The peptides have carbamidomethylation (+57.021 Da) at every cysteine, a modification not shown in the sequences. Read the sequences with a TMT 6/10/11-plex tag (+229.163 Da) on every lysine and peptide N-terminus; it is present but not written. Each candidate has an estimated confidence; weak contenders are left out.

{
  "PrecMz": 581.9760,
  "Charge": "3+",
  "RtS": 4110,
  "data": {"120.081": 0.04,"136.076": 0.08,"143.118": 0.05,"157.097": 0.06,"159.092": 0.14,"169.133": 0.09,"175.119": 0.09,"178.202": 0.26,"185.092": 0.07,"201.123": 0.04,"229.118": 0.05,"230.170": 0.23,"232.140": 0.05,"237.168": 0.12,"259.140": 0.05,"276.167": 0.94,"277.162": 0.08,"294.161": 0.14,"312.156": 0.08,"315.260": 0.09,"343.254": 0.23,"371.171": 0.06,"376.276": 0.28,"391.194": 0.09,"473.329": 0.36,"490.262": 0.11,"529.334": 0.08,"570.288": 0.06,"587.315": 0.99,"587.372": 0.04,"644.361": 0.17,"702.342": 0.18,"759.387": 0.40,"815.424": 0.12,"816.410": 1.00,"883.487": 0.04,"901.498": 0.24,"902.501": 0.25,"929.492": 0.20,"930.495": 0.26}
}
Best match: LWDDGIIDPVDTR
Match confidence: 99%
Mods: only the fixed ones; Chemical formula: C75[13C]4H123N18[15N]O25; Mass error: +1.1 ppm; Cleavages seen: 12 of 12; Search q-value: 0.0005; Protein match: Methylcrotonoyl-CoA carboxylase beta chain, mitochondrial (Mccc2, Q3ULD5); Organism: Mus musculus; Neutral mass: 1742.906 Da; Stretches of unproven order: none
Annotated peaks: 159.092 imm. W; 175.119 y1; 201.123 internal ID-28; 229.118 internal ID; 230.170 intact tag; 259.140 y2-17; 276.167 y2; 294.161 y5(2+); 312.156 internal DPV; 315.260 a1; 343.254 b1; 391.194 y3; 490.262 y4; 529.334 b2; 570.288 y5-17; 587.315 y5; 644.361 b3; 702.342 y6; 759.387 b4; 815.424 y7; 816.410 b5; 901.498 a6; 902.501 a6 isotope; 929.492 b6

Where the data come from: The analysed material came from Mus musculus. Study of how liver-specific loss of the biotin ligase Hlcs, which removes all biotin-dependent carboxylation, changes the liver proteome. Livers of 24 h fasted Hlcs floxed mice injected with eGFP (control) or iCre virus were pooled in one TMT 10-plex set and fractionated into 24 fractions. Sample details: run type: fraction series; material: liver; genotype: Hlcs floxed; time: 24 h fasted; tmt mix: eGFP-injected control and iCre-injected Hlcs liver knockout; fraction: 15. The protease used was trypsin. Measured on Orbitrap Fusion Lumos (HCD).